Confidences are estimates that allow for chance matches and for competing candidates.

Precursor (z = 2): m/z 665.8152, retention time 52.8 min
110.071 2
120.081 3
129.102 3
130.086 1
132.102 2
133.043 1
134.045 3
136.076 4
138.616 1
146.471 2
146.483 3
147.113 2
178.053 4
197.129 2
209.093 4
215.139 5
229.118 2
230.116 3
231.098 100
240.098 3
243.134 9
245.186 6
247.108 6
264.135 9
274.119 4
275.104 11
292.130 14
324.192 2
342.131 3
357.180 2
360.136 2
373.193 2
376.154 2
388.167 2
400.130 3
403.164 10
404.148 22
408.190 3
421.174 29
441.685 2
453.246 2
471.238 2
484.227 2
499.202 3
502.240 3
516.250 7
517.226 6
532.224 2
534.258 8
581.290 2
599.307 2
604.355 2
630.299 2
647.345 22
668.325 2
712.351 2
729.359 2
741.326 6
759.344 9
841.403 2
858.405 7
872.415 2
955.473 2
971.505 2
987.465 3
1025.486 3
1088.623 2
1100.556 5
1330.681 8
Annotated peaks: 134.05 is y1 +D, 231.10 is y2 +P, 360.14 is y3 +E, 243.13 is b2 +EI, 471.24 is b4 +VE, 599.31 is b5 +Q, 759.34 is b6 +C(cam), 858.41 is b7 +V, 971.51 is b8 +L, 342.13 is y3-H2O, 324.19 is b3-H2O, 581.29 is b5-H2O, 741.33 is b6-H2O, 215.14 is a2, 357.18 is int. VEQ, 373.19 is int. C(cam)VL, 388.17 is int. QC(cam)V, 133.04 is immonium C(cam)
Suggested sequence: EIVEQC(cam)VLEPD (almost certain, 99%)
Calculated monoisotopic mass: 1329.6122 Da | Share of listed intensity explained: 39% | Organism: Homo sapiens

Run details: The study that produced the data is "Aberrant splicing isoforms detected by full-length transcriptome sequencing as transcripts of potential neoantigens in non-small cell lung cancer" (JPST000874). Sample organism: Homo sapiens. Full-length cDNA long-read sequencing of lung adenocarcinoma cell lines was used to catalogue aberrant splicing isoforms and potential neoantigens. Shotgun proteomics of 11 non-small cell lung cancer cell lines, searched against cell-line-specific isoform databases, validated translation of isoform-specific peptides. Sample conditions: material: cultured cells; health: non-small cell lung cancer; strain: VMRC-LCD; extract: tryptic peptides, SCX-StageTip fractionated. The digesting enzyme was trypsin. Spectra from Orbitrap Fusion Lumos.